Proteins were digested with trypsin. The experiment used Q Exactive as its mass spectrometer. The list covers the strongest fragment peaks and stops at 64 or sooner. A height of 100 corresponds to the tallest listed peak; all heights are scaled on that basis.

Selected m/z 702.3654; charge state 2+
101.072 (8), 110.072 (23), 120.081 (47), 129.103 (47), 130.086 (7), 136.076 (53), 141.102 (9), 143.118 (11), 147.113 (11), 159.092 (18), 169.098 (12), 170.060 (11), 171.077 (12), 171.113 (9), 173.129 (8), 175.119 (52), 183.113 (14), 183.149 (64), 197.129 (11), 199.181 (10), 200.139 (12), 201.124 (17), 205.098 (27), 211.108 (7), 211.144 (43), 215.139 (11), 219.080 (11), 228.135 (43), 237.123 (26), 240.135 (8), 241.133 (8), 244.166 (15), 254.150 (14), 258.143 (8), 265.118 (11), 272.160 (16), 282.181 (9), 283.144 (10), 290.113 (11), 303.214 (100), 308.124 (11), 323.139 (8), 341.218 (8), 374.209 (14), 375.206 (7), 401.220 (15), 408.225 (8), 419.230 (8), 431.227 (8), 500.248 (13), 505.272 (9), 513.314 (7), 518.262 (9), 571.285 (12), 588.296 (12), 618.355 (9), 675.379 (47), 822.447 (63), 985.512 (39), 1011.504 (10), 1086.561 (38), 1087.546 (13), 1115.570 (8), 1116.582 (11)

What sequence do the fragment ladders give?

Taking the precursor at m/z 702.3654 with its charge of 2+, we get a neutral mass of 1402.716 Da.

y series read C-terminus first; origin at water plus a proton (19.018):
y1 175.119: +156.101 = R
y2 303.214: +128.095 = K
y4 505.272: +202.058 = a mass that would fit A + M, or D + S
y5 618.355: +113.083 = L/I
y6 675.379: +57.024 = G
y7 822.447: +147.068 = F
y8 985.512: +163.065 = Y
y9 1086.561: +101.049 = T
From: last y ion; to: whole peptide (MH+); difference: 317.16 = residues left unassigned

b series, read from the N-terminus, starting from a proton (1.007):
b2 205.098: +204.091 = a mass that would fit F + G
b4 419.230: +214.132 = a mass that would fit L/I + T

Across the two ladders, b 205.098 to the complement of y 1086.561: 113.07 = L/I

These steps get as far as [204.091]LTYFGL[202.058]KR, leaving the gaps open. Any L could be I.

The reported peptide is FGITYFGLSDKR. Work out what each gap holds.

The gap of 204.091 is FG, calculated 204.090.
The gap of 202.058 is SD, calculated 202.059.
The peptide's calculated mass is 1402.725 Da.

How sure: 0.99
Assignments: 120.08 is imm F; 136.08 is imm Y; 143.12 is internal GI-28; 171.11 is internal GI; 173.13 is internal LS-28; 175.12 is y1; 183.11 is internal LS-18; 197.13 is internal IT-18; 201.12 is internal LS; 205.10 is b2; 215.14 is internal IT; 237.12 is internal TY-28; 240.14 is internal GLS-18; 254.15 is internal GIT-18; 258.14 is internal GLS; 265.12 is internal TY; 272.16 is internal GIT; 303.21 is y2; 401.22 is b4-18; 419.23 is b4; 505.27 is y4; 618.36 is y5; 675.38 is y6; 822.45 is y7; 985.51 is y8; 1086.56 is y9